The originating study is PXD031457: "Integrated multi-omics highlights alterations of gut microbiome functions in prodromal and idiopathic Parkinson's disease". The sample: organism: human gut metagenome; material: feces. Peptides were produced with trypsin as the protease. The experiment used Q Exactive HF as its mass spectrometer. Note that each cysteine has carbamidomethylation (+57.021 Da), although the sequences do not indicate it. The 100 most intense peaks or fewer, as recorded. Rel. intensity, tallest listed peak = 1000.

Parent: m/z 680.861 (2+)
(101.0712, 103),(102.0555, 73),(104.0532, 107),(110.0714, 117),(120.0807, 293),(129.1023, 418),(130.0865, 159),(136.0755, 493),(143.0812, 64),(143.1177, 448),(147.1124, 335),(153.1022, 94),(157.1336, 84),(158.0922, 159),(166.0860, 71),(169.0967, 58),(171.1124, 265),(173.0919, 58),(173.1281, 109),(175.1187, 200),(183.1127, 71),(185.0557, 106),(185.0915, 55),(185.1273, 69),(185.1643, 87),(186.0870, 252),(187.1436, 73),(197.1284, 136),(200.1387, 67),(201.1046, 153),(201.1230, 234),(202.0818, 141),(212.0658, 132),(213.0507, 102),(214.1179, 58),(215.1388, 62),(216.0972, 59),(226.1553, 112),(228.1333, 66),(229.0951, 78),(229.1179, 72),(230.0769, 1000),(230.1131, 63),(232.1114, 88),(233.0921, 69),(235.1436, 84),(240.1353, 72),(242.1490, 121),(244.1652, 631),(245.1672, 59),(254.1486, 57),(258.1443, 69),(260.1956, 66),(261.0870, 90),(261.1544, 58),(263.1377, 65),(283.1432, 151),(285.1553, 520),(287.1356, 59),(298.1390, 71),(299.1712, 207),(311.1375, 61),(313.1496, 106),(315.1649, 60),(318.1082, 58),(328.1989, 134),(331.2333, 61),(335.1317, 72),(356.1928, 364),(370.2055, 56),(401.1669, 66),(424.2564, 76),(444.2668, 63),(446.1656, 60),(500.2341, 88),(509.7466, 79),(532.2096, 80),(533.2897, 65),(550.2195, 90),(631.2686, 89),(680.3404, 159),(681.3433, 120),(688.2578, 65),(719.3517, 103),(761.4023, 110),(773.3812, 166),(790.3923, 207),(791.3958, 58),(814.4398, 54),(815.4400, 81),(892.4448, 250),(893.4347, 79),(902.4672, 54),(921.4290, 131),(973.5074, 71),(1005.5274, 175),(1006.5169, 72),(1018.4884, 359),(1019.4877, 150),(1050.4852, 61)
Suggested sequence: AVNAIMTTDTVPK
Estimated confidence: secure, 99%
Modifications: none; Elemental formula: C58H101N15O20S; Theoretical neutral mass: 1359.7068 Da; Share of listed intensity explained: 36%; Bonds covered: 8 of 12; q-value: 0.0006
Fragment assignments: 104.0532 (immonium M), 129.1023 (y1-H2O), 130.0865 (y1-NH3), 143.1177 (a2), 147.1124 (y1), 153.1022 (b2-H2O), 171.1124 (b2), 226.1553 (y2-H2O), 244.1652 (y2), 245.1672 (y2 iso1), 285.1553 (b3), 299.1712 (int. NAI), 328.1989 (a4), 356.1928 (b4), 761.4023 (y7), 892.4448 (y8), 1005.5274 (y9), 1018.4884 (b10), 1019.4877 (b10 iso1)